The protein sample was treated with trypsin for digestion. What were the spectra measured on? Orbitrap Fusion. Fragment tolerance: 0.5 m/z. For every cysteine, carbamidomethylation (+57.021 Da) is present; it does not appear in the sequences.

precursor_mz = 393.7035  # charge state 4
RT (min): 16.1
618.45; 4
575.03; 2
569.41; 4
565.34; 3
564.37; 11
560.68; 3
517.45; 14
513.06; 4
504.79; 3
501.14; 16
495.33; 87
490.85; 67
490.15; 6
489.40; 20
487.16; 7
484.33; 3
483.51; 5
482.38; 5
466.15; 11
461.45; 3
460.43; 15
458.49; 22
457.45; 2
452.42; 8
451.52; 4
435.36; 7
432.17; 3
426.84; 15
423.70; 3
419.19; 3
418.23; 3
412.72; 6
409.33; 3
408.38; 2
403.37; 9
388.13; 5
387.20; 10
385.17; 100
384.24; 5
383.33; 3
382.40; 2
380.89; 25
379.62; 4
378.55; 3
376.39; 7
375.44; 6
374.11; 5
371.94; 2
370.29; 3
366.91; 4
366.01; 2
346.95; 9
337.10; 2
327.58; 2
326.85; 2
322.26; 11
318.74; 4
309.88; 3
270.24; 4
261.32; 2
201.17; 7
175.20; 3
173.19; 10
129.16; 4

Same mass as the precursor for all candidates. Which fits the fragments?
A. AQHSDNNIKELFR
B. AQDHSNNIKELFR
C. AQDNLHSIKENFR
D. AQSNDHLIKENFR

Candidate A: AQHSDNNIKELFR.

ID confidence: 0.99
Assigned peaks:
- y11+++, 458.49
- y12+++, 501.14
- y7++, 460.43
- y8++, 517.45
- y4, 564.37
- y2, 322.26
- y5++, 346.95
- y6++, 403.37
- y3, 435.36
- y1, 175.20
- y4 M+1, 565.34